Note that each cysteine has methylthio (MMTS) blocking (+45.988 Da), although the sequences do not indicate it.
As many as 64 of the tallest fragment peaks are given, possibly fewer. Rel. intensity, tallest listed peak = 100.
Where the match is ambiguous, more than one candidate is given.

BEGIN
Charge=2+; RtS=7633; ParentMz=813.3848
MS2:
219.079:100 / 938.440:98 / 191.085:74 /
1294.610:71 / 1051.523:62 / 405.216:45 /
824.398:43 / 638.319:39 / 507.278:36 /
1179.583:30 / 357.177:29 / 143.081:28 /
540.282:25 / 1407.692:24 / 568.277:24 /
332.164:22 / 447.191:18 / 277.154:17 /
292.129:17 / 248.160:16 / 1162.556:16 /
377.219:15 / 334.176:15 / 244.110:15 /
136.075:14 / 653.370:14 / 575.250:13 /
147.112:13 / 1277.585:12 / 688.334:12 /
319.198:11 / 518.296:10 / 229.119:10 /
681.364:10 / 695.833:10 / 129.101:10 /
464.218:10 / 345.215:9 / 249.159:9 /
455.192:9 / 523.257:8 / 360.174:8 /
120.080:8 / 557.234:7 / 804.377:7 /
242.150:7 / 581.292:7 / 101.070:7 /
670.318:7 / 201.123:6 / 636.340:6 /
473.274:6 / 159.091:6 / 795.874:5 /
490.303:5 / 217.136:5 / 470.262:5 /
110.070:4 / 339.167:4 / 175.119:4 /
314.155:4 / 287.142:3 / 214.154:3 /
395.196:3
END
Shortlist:
1. SMLDQLNWMTSATK (confidence 0.99)
PTMs: none
Molecular formula: C69H112N18O23S2
Monoisotopic mass: 1624.7589 Da
Error: -2.4 ppm
Matched intensity: 70%
Source protein: Peptidase_M13 domain-containing protein (HPBE_LOCUS19359, A0A3P8C7K1)
Species: Heligmosomoides polygyrus
Assignments:
101.070,Q immonium
129.101,y1-H2O
147.112,y1
159.091,W immonium
191.085,a2
201.123,internal LD-CO
214.154,internal QL-CO
219.079,b2
229.119,internal LD
242.150,internal QL
248.160,y2
314.155,b3-H2O
319.198,y3
332.164,b3
357.177,internal LDQ
447.191,b4
470.262,internal LDQL
507.278,y5
557.234,b5-H2O
575.250,b5
581.292,y10-H2O++
638.319,y6
670.318,b6-H2O
688.334,b6
695.833,y12-NH3++
804.377,precursor-H2O++
824.398,y7
938.440,y8
1051.523,y9
1162.556,y10-NH3
1179.583,y10
1277.585,y11-NH3
1294.610,y11
1407.692,y12

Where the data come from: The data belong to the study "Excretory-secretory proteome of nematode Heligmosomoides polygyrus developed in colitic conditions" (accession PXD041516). The sample material stems from Heligmosomoides polygyrus bakeri. Protein digestion was performed with trypsin. MS/MS acquired on LTQ Orbitrap Elite.